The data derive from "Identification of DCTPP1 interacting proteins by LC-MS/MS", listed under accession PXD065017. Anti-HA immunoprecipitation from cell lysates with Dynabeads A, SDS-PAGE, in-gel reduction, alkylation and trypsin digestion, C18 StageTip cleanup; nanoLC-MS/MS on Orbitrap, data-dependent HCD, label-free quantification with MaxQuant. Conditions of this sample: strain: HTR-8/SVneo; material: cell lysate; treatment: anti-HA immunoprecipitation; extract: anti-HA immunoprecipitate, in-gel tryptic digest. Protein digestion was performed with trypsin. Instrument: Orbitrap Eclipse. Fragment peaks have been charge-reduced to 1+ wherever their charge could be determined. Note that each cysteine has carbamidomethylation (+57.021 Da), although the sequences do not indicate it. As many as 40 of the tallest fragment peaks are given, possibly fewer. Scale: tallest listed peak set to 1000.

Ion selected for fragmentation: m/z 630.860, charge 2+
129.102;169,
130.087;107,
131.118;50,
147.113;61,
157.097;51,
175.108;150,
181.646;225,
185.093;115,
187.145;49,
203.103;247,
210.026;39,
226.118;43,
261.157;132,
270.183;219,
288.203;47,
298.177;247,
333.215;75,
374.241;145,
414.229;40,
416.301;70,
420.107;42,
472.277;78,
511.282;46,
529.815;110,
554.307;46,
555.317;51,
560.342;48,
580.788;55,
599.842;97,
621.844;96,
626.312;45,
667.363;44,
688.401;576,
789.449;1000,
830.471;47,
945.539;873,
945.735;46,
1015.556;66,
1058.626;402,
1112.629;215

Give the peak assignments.
147.113 -> y1, 261.157 -> y2, 374.241 -> y3, 560.342 -> y5, 688.401 -> y7, 789.449 -> y8, 945.539 -> y9, 1058.626 -> y10, 529.815 -> y10++, 203.103 -> b2, 472.277 -> b4, 129.102 -> y1-H2O, 130.087 -> y1-NH3, 185.093 -> b2-H2O, 298.177 -> b3-H2O, 555.317 -> b5-H2O, 175.108 -> a2, 270.183 -> internal IK[Formyl]

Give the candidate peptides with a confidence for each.
TTIK[Formyl]TGASVLNK, 90%

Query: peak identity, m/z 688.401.
The ion y7 gives the peak at m/z 688.401; it corresponds to the last 7 residues (GASVLNK), charge 1+.

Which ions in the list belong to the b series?
b2 and b4.

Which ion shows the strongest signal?
The peak at m/z 789.449 comes from y8, that is, the last 8 residues (TGASVLNK), charge 1+.